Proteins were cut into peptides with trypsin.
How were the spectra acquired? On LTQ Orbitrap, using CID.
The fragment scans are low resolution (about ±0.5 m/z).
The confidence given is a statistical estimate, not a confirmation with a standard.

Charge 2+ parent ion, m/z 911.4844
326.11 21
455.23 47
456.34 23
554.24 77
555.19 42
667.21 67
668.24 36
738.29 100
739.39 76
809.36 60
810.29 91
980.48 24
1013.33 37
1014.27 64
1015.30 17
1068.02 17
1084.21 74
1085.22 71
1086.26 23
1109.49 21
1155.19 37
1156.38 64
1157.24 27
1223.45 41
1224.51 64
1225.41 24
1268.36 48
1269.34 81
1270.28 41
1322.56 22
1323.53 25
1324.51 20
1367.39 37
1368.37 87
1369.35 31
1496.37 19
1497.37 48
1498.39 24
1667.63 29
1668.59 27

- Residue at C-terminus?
  Histidine, i.e. H.

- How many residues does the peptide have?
  Residues: 18.

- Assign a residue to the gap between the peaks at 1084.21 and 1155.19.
  Here the gap is 70.98, a match for alanine (A) with its residue mass of 71.04.

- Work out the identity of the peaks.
  * 326.11 = y3
* 455.23 = y4
* 554.24 = y5
* 667.21 = y6
* 738.29 = y7
* 809.36 = y8
* 1223.45 = y12
* 1322.56 = y13
* 1013.33 = b10
* 1084.21 = b11
* 1155.19 = b12
* 1268.36 = b13
* 1367.39 = b14
* 1496.37 = b15
* 668.24 = y6 isotope

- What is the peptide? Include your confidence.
  LDSALVDEAVAALVEGLH (near certain)